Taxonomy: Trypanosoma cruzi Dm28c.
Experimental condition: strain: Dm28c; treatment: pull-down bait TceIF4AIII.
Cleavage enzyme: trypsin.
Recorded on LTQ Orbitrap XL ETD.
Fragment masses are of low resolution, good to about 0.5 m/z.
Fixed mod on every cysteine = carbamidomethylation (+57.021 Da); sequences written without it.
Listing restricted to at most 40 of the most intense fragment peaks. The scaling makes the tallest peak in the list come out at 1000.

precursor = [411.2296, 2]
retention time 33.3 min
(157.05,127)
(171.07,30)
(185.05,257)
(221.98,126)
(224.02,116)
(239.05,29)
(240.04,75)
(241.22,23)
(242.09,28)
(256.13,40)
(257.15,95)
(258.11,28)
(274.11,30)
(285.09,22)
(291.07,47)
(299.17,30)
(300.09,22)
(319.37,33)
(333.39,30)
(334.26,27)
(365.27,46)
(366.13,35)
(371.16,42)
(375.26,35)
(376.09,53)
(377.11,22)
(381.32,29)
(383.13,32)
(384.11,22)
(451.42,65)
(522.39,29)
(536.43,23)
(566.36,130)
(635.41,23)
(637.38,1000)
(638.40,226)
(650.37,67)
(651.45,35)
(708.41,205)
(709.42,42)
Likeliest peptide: IAADYLR
Posterior probability: 0.98
Formula: C37H60N10O11; Calculated monoisotopic mass: 820.4443 Da; Share of listed intensity explained: 63%; Bonds covered: 4 of 6; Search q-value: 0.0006
Marked peaks:
ion	m/z
y(3)	451.42
y(4)	566.36
y(5)	637.38
y(6)	708.41
b(2)	185.05
b(3)	256.13
b(4)	371.16
a(2) or y(1)-H2O	157.05
y(5) isotope	638.40
y(6) isotope	709.42